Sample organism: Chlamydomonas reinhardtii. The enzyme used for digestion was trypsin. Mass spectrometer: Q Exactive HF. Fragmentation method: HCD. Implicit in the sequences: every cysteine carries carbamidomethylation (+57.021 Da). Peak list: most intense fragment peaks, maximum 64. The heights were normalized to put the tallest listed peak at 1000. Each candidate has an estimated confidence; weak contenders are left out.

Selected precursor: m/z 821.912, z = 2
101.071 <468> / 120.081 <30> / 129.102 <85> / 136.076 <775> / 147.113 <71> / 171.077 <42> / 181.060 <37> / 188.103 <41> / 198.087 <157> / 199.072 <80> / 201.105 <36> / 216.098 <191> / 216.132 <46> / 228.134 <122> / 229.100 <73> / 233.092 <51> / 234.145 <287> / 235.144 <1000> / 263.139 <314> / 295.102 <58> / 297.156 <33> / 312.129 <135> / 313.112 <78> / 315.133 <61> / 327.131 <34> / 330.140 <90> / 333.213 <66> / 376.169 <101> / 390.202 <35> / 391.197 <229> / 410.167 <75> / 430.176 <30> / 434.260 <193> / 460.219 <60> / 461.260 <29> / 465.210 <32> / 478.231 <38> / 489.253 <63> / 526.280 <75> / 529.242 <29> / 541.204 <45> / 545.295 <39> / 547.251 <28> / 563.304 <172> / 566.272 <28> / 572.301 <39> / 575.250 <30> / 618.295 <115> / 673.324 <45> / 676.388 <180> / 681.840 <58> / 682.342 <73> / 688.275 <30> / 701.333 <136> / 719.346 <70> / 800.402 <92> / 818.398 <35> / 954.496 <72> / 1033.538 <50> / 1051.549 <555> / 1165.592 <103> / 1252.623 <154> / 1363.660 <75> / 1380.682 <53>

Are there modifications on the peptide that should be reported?
None to report.

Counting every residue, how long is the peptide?
Residues: 14.

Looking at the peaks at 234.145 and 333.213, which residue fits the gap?
The spacing comes out at 99.068. That corresponds to valine (V), residue mass 99.068.

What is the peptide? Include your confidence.
YVQSNPMFLETVSK
Confidence: almost certain
Other candidates: none close

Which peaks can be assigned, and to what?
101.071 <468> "imm Q" / 120.081 <30> "imm F" / 129.102 <85> "y1-H2O" / 136.076 <775> "imm Y" / 147.113 <71> "y1" / 171.077 <42> "unassigned" / 181.060 <37> "unassigned" / 188.103 <41> "internal QS-CO" / 198.087 <157> "internal QS-H2O" / 199.072 <80> "unassigned" / 201.105 <36> "internal PM-CO" / 216.098 <191> "internal QS" / 216.132 <46> "y2-H2O" / 228.134 <122> "internal VQ" / 229.100 <73> "internal PM" / 233.092 <51> "unassigned" / 234.145 <287> "y2" / 235.144 <1000> "a2" / 263.139 <314> "b2" / 295.102 <58> "unassigned" / 297.156 <33> "unassigned" / 312.129 <135> "internal QSN-H2O" / 313.112 <78> "unassigned" / 315.133 <61> "unassigned" / 327.131 <34> "unassigned" / 330.140 <90> "internal QSN" / 333.213 <66> "y3" / 376.169 <101> "internal PMF" / 390.202 <35> "internal FLE" / 391.197 <229> "b3" / 410.167 <75> "unassigned" / 430.176 <30> "internal SNPM" / 434.260 <193> "y4" / 460.219 <60> "b4-H2O" / 461.260 <29> "unassigned" / 465.210 <32> "unassigned" / 478.231 <38> "b4" / 489.253 <63> "internal PMFL" / 526.280 <75> "y9²⁺" / 529.242 <29> "unassigned" / 541.204 <45> "unassigned" / 545.295 <39> "y5-H2O" / 547.251 <28> "unassigned" / 563.304 <172> "y5" / 566.272 <28> "unassigned" / 572.301 <39> "unassigned" / 575.250 <30> "b5-NH3" / 618.295 <115> "internal PMFLE" / 673.324 <45> "unassigned" / 676.388 <180> "y6" / 681.840 <58> "y12-H2O²⁺" / 682.342 <73> "y12-H2O²⁺ M+1" / 688.275 <30> "unassigned" / 701.333 <136> "unassigned" / 719.346 <70> "internal PMFLET" / 800.402 <92> "unassigned" / 818.398 <35> "unassigned" / 954.496 <72> "y8" / 1033.538 <50> "y9-H2O" / 1051.549 <555> "y9" / 1165.592 <103> "y10" / 1252.623 <154> "y11" / 1363.660 <75> "y12-NH3" / 1380.682 <53> "y12"

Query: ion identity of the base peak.
m/z 235.144 corresponds to a2, i.e. the first 2 residues (YV), charge 1+, minus CO.

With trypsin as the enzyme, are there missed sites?
Zero.

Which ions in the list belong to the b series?
b2, b3 and b4.

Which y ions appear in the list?
y1, y2, y3, y4, y5, y6, y8, y9, y10, y11 and y12.